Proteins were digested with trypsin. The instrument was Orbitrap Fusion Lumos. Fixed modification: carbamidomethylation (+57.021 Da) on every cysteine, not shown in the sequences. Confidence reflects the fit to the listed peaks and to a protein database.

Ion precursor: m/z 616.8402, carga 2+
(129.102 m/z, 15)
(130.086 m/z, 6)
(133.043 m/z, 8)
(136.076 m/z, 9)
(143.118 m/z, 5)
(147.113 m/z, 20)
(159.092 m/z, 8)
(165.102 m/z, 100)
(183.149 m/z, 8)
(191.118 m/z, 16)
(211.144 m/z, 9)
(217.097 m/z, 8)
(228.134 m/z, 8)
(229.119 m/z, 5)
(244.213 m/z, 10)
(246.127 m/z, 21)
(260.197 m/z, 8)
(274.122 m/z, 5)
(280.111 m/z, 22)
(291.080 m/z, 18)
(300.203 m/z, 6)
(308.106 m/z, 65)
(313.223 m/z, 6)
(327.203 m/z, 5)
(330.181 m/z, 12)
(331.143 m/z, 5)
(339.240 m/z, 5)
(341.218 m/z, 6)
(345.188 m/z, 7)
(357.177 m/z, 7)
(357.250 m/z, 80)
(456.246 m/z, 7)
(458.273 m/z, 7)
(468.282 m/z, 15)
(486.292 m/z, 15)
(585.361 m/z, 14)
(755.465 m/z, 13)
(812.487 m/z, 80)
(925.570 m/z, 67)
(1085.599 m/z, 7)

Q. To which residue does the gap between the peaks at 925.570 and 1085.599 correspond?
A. The interval measures 160.029 and matches cysteine (C) with carbamidomethylation, residue mass 160.031.

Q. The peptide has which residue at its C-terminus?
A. It is lysine (K).

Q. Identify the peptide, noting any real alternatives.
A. FCLGGIVEPLK
Chance of being right: 99%

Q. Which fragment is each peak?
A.
m/z 129.10: y1-H2O
m/z 130.09: y1-NH3
m/z 133.04: immonium C(cam)
m/z 147.11: y1
m/z 183.15: PL-CO internal
m/z 211.14: PL internal
m/z 228.13: LGG internal
m/z 229.12: VE internal
m/z 246.13: CL-CO internal
m/z 260.20: y2
m/z 274.12: CL internal
m/z 280.11: a2
m/z 308.11: b2
m/z 327.20: GGIV internal
m/z 331.14: CLG internal
m/z 339.24: y3-H2O
m/z 341.22: LGGI internal
m/z 357.25: y3
m/z 468.28: y4-H2O
m/z 486.29: y4
m/z 585.36: y5
m/z 755.47: y7
m/z 812.49: y8
m/z 925.57: y9
m/z 1085.60: y10

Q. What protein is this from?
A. Actin-related protein 2/3 complex subunit 3 (EHI_174910, O15604), residues 127 to 137 (other genes whose proteins hold it: 1).

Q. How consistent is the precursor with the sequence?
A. We calculate m/z 616.8390, so the error is +1.9 ppm.

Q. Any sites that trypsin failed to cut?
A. No.